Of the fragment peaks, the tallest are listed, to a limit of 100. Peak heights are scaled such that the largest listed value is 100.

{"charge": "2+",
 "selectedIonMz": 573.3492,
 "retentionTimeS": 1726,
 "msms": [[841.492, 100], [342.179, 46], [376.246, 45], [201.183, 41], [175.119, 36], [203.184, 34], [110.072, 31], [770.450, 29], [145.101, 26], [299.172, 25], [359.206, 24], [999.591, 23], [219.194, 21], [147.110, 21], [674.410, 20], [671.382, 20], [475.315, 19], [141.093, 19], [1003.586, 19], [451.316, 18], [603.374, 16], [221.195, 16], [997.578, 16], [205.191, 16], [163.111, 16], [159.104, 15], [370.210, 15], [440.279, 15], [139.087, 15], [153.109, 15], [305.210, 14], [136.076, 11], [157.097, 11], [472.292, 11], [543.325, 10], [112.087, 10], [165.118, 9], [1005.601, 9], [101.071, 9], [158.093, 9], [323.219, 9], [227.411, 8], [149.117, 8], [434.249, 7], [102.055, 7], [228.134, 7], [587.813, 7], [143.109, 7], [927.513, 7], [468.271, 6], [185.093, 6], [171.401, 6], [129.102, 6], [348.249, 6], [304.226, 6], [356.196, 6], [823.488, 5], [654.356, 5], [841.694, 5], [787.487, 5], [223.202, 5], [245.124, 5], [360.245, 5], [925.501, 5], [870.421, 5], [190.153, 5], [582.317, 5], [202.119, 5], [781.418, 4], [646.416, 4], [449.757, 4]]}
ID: [iTRAQ8plex]-AVQALPSR [firm]
Elemental formula: C43[13C]7H88N15[15N]O14 | Theoretical neutral mass: 1144.6871 Da | Mass error: -2.8 ppm | Bond coverage: 6 of 7 | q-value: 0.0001 | Measured neutral mass: 1144.684 Da | Order not shown by the fragments: P6-S7
Peak identities: 342.18 (y3-NH3) | 376.25 (b1) | 175.12 (y1) | 770.45 (y7) | 299.17 (int VQA) | 359.21 (y3) | 674.41 (b4) | 671.38 (y6) | 475.32 (b2) | 603.37 (b3) | 305.21 (tag ion) | 472.29 (y4) | 543.33 (y5) | 112.09 (imm. R-NH3) | 101.07 (imm. Q) | 158.09 (y1-NH3) | 228.13 (y4-NH3^2) | 348.25 (a1) | 654.36 (y6-NH3) | 787.49 (b5) | 245.12 (y2-NH3) | 646.42 (a4)

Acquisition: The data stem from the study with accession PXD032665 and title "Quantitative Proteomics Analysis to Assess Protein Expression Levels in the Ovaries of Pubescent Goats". This sample is of Capra hircus origin. Sample conditions: strain: Anhui white goat; material: ovary; itraq mix: prepubertal and pubertal ovaries. Protease used: trypsin. Tandem mass spectra were obtained on Q Exactive HF.